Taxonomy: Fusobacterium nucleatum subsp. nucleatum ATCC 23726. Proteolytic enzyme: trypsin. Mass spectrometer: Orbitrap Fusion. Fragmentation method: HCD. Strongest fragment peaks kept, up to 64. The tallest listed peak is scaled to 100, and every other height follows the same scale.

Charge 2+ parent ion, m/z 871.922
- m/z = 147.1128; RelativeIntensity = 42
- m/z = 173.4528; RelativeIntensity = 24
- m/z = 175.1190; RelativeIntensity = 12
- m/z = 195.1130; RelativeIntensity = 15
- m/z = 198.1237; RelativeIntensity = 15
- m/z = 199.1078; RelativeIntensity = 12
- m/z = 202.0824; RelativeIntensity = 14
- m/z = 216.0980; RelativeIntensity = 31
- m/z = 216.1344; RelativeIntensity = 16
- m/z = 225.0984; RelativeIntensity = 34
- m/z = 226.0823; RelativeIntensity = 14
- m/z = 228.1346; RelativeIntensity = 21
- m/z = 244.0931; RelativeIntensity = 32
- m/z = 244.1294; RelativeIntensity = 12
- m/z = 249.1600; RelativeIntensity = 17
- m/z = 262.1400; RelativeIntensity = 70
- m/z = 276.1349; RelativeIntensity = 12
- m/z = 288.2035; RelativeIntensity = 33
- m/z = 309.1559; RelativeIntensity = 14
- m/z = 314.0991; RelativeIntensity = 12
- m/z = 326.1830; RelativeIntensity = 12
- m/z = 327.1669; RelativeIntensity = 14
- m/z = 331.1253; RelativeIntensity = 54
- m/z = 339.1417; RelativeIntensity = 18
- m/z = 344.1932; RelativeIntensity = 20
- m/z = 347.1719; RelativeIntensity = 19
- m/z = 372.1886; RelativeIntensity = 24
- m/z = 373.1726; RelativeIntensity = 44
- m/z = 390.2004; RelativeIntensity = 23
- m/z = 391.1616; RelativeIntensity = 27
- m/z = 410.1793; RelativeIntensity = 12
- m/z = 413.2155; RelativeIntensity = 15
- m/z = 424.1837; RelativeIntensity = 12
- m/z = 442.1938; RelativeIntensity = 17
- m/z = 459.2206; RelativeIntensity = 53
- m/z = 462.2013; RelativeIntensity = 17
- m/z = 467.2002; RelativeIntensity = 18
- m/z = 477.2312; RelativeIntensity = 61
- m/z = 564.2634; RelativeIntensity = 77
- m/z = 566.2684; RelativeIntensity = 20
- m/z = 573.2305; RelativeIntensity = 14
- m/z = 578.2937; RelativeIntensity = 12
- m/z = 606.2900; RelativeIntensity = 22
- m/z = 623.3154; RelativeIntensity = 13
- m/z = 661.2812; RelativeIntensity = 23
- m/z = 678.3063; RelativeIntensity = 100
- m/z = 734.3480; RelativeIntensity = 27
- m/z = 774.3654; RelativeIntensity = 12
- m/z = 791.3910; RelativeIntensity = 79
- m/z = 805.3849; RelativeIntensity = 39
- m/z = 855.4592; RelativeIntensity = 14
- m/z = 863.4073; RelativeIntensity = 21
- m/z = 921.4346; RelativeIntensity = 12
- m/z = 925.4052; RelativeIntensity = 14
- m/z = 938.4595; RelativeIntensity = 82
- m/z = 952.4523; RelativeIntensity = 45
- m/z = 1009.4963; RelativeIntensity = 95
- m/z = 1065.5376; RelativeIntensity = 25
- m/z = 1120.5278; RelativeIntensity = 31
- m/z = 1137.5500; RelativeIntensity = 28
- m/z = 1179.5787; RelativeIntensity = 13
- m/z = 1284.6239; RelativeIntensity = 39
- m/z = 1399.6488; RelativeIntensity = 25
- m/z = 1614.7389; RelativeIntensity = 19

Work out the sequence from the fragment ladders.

In neutral form, the 2+ precursor at m/z 871.922 has a mass of 1741.829 Da.

y series read C-terminus first; origin at water plus a proton (19.018):
y1 147.1128: +128.0950 = K
y2 262.1400: +115.0272 = D
y3 390.2004: +128.0604 = Q
y4 477.2312: +87.0308 = S
y5 564.2634: +87.0322 = S
y6 678.3063: +114.0429 = N
y7 791.3910: +113.0847 = L/I
y8 938.4595: +147.0685 = F
y9 1009.4963: +71.0368 = A
y10 1137.5500: +128.0537 = Q
y11 1284.6239: +147.0739 = F
y12 1399.6488: +115.0249 = D
y14 1614.7389: +215.0901 = tentatively N + T, or Q + S, order unknown
Whole peptide (MH+) minus the last y ion: 128.10 = K

From the N-terminus, the b series, with one proton (1.007) as its origin:
b2 216.1344: +215.1271 = tentatively K + S, order unknown
b3 344.1932: +128.0588 = Q
b4 459.2206: +115.0274 = D
b5 606.2900: +147.0694 = F
b6 734.3480: +128.0580 = Q
b7 805.3849: +71.0369 = A
b8 952.4523: +147.0674 = F
b9 1065.5376: +113.0853 = L/I
b10 1179.5787: +114.0411 = N

Given the precursor mass, the b ion at 216.1344 and the y ion at 1614.7389 break bonds that are 87.03 apart: S

The matching sequence is KSQDFQAFLNSSQDK, which has a calculated mass of 1741.827 Da. The mass differences alone cannot distinguish L from I.

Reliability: 99%
Labelled peaks: 678.3063 is y6, 1009.4963 is y9, 938.4595 is y8, 791.3910 is y7, 564.2634 is y5, 262.1400 is y2, 477.2312 is y4, 331.1253 is internal SQD, 459.2206 is b4, 952.4523 is b8, 373.1726 is y3-NH3, 147.1128 is y1, 1284.6239 is y11, 805.3849 is b7, 244.0931 is internal QD, 216.0980 is internal SQ, 1120.5278 is y10-NH3, 1137.5500 is y10, 391.1616 is internal QDF, 734.3480 is b6, 1399.6488 is y12, 1065.5376 is b9, 372.1886 is y3-H2O, 390.2004 is y3, 661.2812 is y6-NH3, 606.2900 is b5, 228.1346 is internal LN, 863.4073 is precursor-NH3++, 344.1932 is b3, 1614.7389 is y14, 347.1719 is internal FQA, 442.1938 is b4-NH3, 462.2013 is internal DFQA, 216.1344 is b2, 198.1237 is b2-H2O, 202.0824 is internal NS, 327.1669 is b3-NH3, 1179.5787 is b10, 921.4346 is y8-NH3, 774.3654 is y7-NH3, 276.1349 is internal FQ, 244.1294 is y2-H2O, 578.2937 is a5, 326.1830 is b3-H2O, 199.1078 is b2-NH3